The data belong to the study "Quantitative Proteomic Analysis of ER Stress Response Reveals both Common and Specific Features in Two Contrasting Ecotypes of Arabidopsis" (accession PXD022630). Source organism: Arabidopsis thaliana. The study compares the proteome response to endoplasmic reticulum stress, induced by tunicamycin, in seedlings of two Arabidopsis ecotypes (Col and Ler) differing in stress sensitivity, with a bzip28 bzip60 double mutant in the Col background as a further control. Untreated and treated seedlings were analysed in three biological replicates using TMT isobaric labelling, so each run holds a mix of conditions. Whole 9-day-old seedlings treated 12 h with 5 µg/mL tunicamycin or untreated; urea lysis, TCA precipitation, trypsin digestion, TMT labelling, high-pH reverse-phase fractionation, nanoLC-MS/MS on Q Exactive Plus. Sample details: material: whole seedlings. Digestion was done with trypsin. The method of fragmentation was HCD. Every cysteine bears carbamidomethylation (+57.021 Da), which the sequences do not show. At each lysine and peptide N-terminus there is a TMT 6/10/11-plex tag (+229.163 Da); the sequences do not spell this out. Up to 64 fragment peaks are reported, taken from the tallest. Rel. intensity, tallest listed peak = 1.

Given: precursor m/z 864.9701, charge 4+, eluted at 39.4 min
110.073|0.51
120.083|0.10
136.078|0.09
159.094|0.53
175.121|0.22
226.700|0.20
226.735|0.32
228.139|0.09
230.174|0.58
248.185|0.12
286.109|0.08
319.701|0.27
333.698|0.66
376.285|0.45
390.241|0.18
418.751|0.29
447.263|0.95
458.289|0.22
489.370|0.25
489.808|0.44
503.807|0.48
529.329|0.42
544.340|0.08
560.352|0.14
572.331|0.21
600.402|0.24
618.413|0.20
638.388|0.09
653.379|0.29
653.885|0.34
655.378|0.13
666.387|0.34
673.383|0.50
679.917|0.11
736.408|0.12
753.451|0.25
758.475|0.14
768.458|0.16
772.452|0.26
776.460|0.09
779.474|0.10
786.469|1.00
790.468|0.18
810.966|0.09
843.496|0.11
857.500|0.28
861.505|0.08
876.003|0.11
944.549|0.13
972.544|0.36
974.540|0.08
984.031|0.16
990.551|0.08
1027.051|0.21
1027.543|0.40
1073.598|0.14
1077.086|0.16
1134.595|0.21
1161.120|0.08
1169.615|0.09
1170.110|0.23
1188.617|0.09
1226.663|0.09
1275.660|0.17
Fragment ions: y1 +R = 175.121; y8 = 857.500; y11 2+ +SGK = 679.917; y12 2+ +F = 753.451; y13 2+ +D = 810.966; y17 2+ = 1027.051; y20 2+ +ADV = 1169.615; b2 +LD = 458.289; b3 +A = 529.329; b4 +H = 666.387; b4 2+ = 333.698; b5 +L = 779.474; b5 2+ = 390.241; b6 2+ +G = 418.751; b7 2+ +G = 447.263; b8 2+ +L = 503.807; b9 2+ +L = 560.352; b11 2+ +AD = 653.379; a4 = 638.388; int LGG = 228.139; imm H = 110.073; imm F = 120.083; whole tag = 230.174; b11 2+ iso1 = 653.885; y17 2+ iso1 = 1027.543; y20 2+ iso1 = 1170.110
Suggested sequence: LDAHLGGLLADVSSEEDFSGKPGQSTVLR
Reliability: 99%
Elemental formula: C145[13C]8H248N38[15N]2O50
Share of listed intensity explained: 49%
Backbone bonds with an ion: 15 of 28
Stretches of unproven order: L1-D2, A10-D11, S13-E16, S19-K21, P22-L28
Looks chimeric with: DNLTLWTSDLNDEAGDDIK/3 at m/z 865.12, with y1 = 376.285; y2 = 489.370; b3 = 572.331; b4 = 673.383; y5 = 776.460; b5 = 786.469; b6 = 972.544; b7 = 1073.598; b9 = 1275.660